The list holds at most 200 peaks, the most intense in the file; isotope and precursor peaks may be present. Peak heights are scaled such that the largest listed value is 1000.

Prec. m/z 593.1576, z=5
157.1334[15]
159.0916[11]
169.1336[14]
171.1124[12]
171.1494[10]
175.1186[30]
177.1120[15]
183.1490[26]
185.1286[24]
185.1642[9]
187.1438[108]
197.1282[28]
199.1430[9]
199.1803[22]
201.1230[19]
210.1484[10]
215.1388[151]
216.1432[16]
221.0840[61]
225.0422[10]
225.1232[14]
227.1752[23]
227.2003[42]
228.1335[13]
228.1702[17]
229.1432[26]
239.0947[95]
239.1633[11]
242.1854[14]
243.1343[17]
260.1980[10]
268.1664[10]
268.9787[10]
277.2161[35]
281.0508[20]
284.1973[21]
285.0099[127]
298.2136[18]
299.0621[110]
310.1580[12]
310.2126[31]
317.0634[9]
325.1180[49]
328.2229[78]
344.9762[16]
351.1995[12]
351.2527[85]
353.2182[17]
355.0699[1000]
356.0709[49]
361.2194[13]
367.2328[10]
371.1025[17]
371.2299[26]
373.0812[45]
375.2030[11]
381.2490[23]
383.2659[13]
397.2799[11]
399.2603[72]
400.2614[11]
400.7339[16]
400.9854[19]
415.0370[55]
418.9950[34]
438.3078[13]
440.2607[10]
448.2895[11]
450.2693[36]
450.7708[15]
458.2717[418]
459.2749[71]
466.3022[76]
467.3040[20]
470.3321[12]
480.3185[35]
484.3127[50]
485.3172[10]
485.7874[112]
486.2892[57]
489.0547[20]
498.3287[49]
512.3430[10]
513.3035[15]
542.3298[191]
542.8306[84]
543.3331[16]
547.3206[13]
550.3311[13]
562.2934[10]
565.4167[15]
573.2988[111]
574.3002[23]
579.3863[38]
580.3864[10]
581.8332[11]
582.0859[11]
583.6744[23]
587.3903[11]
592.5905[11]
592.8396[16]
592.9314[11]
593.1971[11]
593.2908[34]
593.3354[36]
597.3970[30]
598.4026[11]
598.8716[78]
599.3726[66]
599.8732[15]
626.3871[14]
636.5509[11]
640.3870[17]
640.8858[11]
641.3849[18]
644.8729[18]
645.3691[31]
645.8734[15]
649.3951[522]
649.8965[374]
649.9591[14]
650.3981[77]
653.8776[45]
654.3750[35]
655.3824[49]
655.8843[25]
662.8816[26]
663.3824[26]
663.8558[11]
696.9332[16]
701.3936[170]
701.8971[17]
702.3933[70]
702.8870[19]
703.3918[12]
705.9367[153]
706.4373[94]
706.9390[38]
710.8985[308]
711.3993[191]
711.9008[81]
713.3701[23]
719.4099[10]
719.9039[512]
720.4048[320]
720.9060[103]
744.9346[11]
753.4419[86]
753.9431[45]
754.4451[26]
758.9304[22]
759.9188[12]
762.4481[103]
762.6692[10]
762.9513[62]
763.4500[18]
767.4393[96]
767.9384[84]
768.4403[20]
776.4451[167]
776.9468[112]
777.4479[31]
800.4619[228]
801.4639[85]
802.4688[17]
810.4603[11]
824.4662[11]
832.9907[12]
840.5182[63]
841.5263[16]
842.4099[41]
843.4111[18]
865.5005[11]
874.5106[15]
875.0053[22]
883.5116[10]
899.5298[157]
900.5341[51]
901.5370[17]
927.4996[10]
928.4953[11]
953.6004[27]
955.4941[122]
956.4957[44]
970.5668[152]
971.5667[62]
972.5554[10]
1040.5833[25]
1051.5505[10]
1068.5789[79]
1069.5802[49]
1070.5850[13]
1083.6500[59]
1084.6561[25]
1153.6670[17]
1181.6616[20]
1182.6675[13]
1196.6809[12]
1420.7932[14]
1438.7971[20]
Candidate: EIKILENLRGGTNIITLLAVVKDPVSR (prob. 99%)
Formula: C132H233N37O39; Mass error: +4.4 ppm; Explained intensity: 64%; Bond coverage: 18 of 26; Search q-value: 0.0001; Protein: Casein kinase II subunit alpha (CkIIalpha, P08181); Residues: 79-105; Measured neutral mass: 2960.752 Da
Fragment ions: 175.1186 is y1, 361.2194 is y3, 458.2717 is y4, 573.2988 is y5, 701.3936 is y6, 351.1995 is y6^2, 800.4619 is y7, 400.7339 is y7^2, 899.5298 is y8, 450.2693 is y8^2, 970.5668 is y9, 485.7874 is y9^2, 1083.6500 is y10, 542.3298 is y10^2, 598.8716 is y11^2, 649.3951 is y12^2, 705.9367 is y13^2, 243.1343 is b2, 371.2299 is b3, 484.3127 is b4, 597.3970 is b5, 662.8816 is b12^2, 1438.7971 is b13, 719.9039 is b13^2, 776.4451 is b14^2, 832.9907 is b15^2, 883.5116 is b16^2, 440.2607 is y4-H2O, 640.3870 is y12-H2O^2, 696.9332 is y13-H2O^2, 225.1232 is b2-H2O, 353.2182 is b3-H2O, 177.1120 is b3-H2O^2, 466.3022 is b4-H2O, 579.3863 is b5-H2O, 653.8776 is b12-H2O^2, 1420.7932 is b13-H2O, 710.8985 is b13-H2O^2, 767.4393 is b14-H2O^2, 874.5106 is b16-H2O^2, 875.0053 is b16-NH3^2, 215.1388 is a2, 157.1334 is int(LA-CO), 169.1336 is int(PV-CO), 171.1124 is int(AV), 171.1494 is int(VV-CO), 185.1286 is int(LA), 197.1282 is int(PV), 199.1430 is int(VV), 199.1803 is int(IL-CO), 227.1752 is int(IL), 228.1335 is int(NL), 228.1702 is int(VK), 242.1854 is int(IK), 284.1973 is int(LAV), 298.2136 is int(LLA), 310.2126 is int(IIT-H2O), 328.2229 is int(IIT), 383.2659 is int(LAVV), 397.2799 is int(LLAV), 399.2603 is int(TLLA), 216.1432 is a2 iso1, 400.2614 is int(TLLA) iso1, 450.7708 is y8^2 iso1, 459.2749 is y4 iso1, 467.3040 is b4-H2O iso1, 485.3172 is b4 iso1, 486.2892 is y9^2 iso1, 542.8306 is y10^2 iso1, 543.3331 is y10^2 iso2, 574.3002 is y5 iso1, 580.3864 is b5-H2O iso1, 598.4026 is b5 iso1, 599.3726 is y11^2 iso1, 599.8732 is y11^2 iso2, 640.8858 is y12-H2O^2 iso1, 649.8965 is y12^2 iso1, 650.3981 is y12^2 iso2, 654.3750 is b12-H2O^2 iso1, 663.3824 is b12^2 iso1, 702.3933 is y6 iso1, 703.3918 is y6 iso2, 706.4373 is y13^2 iso1, 706.9390 is y13^2 iso2, 711.3993 is b13-H2O^2 iso1, 711.9008 is b13-H2O^2 iso2, 720.4048 is b13^2 iso1, 720.9060 is b13^2 iso2, 767.9384 is b14-H2O^2 iso1, 768.4403 is b14-H2O^2 iso2, 776.9468 is b14^2 iso1, 777.4479 is b14^2 iso2, 801.4639 is y7 iso1, 802.4688 is y7 iso2, 900.5341 is y8 iso1, 901.5370 is y8 iso2, 971.5667 is y9 iso1, 1084.6561 is y10 iso1

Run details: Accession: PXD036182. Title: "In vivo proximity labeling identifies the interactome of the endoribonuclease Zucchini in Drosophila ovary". This one is from Drosophila melanogaster. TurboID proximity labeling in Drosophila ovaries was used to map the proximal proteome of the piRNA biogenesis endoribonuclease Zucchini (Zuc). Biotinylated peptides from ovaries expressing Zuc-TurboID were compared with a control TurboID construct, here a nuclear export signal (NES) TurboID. Recorded for this sample: material: ovary; genotype: transgenic Zucchini-TurboID; treatment: bait: Zucchini-TurboID; extract: streptavidin-enriched biotinylated peptides. The protein sample was treated with trypsin for digestion. The spectra come from Orbitrap Eclipse, and fragmentation was by HCD.